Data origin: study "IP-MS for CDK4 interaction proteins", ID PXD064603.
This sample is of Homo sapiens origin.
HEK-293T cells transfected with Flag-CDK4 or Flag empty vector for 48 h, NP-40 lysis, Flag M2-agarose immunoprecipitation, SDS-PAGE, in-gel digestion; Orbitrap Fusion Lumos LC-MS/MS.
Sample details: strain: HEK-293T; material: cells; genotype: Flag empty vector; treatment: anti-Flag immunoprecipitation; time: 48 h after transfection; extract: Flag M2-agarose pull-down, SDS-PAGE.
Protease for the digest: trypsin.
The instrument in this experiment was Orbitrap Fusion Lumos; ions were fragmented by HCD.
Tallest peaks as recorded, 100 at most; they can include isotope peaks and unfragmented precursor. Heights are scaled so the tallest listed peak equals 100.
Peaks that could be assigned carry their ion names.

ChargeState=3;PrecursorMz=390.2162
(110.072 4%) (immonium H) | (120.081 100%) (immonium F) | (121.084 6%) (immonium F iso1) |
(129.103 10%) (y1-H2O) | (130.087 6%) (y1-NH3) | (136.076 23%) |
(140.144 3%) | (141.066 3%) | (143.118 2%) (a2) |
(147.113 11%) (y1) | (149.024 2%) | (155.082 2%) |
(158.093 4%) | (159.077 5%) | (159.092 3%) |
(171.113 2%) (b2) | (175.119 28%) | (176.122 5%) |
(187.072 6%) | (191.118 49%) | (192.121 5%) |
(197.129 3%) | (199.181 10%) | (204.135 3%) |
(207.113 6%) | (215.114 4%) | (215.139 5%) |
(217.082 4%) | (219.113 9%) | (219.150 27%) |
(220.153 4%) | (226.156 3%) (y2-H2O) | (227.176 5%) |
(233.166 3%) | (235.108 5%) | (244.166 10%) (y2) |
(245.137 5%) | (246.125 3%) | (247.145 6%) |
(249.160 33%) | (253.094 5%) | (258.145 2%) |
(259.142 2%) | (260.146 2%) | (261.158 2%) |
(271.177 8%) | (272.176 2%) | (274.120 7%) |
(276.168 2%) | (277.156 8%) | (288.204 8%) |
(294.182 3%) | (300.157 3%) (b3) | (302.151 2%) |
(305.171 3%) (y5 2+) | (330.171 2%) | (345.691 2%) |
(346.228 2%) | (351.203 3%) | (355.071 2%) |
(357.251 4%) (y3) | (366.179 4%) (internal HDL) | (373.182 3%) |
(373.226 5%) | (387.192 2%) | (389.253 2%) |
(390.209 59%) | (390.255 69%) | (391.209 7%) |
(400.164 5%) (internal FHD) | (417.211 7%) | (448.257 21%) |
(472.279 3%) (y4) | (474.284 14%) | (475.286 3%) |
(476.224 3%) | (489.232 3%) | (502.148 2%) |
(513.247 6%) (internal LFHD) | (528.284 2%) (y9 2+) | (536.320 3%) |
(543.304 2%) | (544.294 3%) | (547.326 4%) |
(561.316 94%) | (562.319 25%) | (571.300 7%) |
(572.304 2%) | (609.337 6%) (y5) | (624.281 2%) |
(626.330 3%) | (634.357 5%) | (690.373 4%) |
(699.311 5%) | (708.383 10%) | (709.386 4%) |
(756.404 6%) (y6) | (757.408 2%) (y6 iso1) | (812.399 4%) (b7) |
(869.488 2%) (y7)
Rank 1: LGELFHDLPK 99%
Elemental formula: C55H85N13O15; Theoretical neutral mass: 1167.6288 Da; Error: -1.7 ppm; Cleavages seen: 9 of 9; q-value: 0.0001; Protein match: Solute carrier family 26 member 6 (SLC26A6, Q9BXS9); Protein positions: 433-442; Observed mass: 1167.627 Da; Order taken from the database: none